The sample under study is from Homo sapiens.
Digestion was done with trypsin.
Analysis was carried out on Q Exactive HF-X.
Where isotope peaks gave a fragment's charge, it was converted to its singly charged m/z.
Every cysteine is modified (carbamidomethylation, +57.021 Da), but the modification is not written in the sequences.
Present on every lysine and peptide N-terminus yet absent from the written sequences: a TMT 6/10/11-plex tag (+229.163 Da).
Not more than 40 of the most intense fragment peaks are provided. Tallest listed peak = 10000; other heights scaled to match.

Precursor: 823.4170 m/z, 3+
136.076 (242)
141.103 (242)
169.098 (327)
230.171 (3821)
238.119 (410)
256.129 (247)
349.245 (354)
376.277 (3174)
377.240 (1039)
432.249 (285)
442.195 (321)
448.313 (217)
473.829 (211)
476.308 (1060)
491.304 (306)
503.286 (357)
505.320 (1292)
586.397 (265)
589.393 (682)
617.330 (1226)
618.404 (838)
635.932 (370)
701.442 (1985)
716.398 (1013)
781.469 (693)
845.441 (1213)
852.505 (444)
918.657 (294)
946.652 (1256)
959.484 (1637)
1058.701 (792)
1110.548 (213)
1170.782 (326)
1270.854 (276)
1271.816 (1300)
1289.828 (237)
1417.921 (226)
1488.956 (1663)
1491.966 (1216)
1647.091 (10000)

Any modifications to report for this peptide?
None to report.

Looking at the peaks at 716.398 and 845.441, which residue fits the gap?
The separation is 129.043, consistent with glutamate (E) at residue mass 129.043.

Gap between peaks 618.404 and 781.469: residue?
Delta = 163.065; match: tyrosine (Y) (residue mass 163.063).

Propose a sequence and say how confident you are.
MAANVENPASADSEAYIEK
Certainty: 0.99

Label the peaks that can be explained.
imm. Y 136.076
whole tag 230.171
int(PAS-H2O) 238.119
int(PAS) 256.129
y1 376.277
b2 432.249
int(PASAD) 442.195
b3 503.286
y2 505.320
b4 617.330
y3 618.404
b5 716.398
y4 781.469
b6 845.441
y5 852.505
b7 959.484
b9-NH3 1110.548

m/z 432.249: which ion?
m/z 432.249 = b2; the first 2 residues (MA), charge 1+.

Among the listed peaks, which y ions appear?
y1, y2, y3, y4 and y5.